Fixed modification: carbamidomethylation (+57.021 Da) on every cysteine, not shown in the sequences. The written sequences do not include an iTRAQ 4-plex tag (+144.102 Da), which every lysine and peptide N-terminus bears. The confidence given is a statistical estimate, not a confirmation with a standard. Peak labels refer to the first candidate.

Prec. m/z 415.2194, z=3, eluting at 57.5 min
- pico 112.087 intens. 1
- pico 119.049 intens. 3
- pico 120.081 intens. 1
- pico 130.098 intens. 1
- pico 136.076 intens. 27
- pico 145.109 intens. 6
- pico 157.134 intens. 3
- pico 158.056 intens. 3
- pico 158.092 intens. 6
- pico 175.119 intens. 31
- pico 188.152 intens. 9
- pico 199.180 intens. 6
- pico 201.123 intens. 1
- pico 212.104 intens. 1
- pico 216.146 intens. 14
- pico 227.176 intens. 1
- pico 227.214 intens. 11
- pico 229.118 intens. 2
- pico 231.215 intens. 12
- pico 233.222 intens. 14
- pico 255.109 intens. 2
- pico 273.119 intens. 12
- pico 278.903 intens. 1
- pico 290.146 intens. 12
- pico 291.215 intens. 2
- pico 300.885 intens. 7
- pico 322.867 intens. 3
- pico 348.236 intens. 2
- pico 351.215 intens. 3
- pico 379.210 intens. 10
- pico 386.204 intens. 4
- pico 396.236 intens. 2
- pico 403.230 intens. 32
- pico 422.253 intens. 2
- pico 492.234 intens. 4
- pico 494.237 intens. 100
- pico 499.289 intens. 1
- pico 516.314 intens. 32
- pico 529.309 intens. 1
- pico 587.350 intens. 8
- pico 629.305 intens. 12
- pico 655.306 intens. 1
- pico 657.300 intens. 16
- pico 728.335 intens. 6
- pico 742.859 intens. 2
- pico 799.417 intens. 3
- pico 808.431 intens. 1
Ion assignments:
y1 +R 175.119
y2 +D 290.146
y3 +I 403.230
y4 +L 516.314
y5 +A 587.350
b1 +A 216.146
b2 +Y 379.210
b3 +D 494.237
b4 +Y 657.300
b5 +A 728.335
y1-NH3 158.092
y2-NH3 273.119
y3-NH3 386.204
y4-NH3 499.289
a1 188.152
a2 351.215
a4 629.305
internal LI-CO 199.180
internal ID-CO 201.123
internal LI 227.176
internal ID 229.118
imm. R-NH3 112.087
imm. Y 136.076
tag ion 145.109
First choice: AYDYALIDR (near certain)
Mods: only the fixed ones
Molecular formula: C54[13C]3H86N13[15N]O17
Calculated monoisotopic mass: 1242.6366 Da
Precursor mass error: -0.2 ppm
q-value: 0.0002
Protein match: Small ribosomal subunit protein uS10 (rpsJ, P48851)
Neutral mass: 1242.636 Da
Residues whose order the peaks leave open: none

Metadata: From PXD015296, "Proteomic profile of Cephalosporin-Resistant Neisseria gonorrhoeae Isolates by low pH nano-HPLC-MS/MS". The biological source of the sample is Neisseria gonorrhoeae. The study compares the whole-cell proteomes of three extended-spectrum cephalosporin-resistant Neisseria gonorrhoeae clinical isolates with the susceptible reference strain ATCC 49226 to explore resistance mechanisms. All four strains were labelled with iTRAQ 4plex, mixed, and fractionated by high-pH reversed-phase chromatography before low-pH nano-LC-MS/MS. Recorded for this sample: material: cells; medium: GC agar; time: 20 h growth; extract: whole-cell lysate, tryptic peptides; itraq channels: reference strain ATCC 49226 (114) and three cephalosporin-resistant clinical isolates (115, 116, 117). The protease here was trypsin. Data acquired on Q Exactive.